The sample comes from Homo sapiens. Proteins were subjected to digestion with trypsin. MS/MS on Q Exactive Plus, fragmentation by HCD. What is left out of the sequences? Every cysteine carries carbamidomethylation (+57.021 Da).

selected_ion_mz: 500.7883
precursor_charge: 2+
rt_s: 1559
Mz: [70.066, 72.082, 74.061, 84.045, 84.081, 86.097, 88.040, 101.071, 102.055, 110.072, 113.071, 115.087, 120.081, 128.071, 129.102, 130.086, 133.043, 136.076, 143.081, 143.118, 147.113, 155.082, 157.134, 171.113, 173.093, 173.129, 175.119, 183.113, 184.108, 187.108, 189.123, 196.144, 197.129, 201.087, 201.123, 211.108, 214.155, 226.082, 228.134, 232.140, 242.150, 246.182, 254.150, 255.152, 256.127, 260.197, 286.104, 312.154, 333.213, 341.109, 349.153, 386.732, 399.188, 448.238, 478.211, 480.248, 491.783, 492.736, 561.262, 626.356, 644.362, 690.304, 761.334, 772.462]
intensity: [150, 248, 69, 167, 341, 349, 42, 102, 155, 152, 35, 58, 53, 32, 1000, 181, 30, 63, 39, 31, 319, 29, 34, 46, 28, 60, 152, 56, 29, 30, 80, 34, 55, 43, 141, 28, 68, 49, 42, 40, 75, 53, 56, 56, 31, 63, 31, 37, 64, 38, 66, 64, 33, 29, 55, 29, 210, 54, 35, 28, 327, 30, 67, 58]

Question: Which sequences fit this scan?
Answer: EVKPVDSVK
Estimated probability: 99%
Close rivals: none in contention

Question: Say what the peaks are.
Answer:
- y(1), 147.113
- y(2), 246.182
- y(3), 333.213
- y(4), 448.238
- y(6), 644.362
- y(7), 772.462
- y(7)^2+, 386.732
- y(1)-H2O, 129.102
- y(1)-NH3, 130.086
- y(6)-H2O, 626.356
- b(2)-H2O, 211.108
- a(1), 102.055
- a(2), 201.123
- parent-H2O^2+, 491.783
- PVD internal, 312.154
- PVDS internal, 399.188
- imm P, 70.066
- imm V, 72.082
- imm E-H2O, 84.045
- imm K-NH3, 84.081
- imm D, 88.040

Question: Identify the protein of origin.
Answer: Lymphocyte antigen 75 (LY75, O60449), residues 1230 to 1238.

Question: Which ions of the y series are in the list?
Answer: y1, y2, y3, y4, y6 and y7.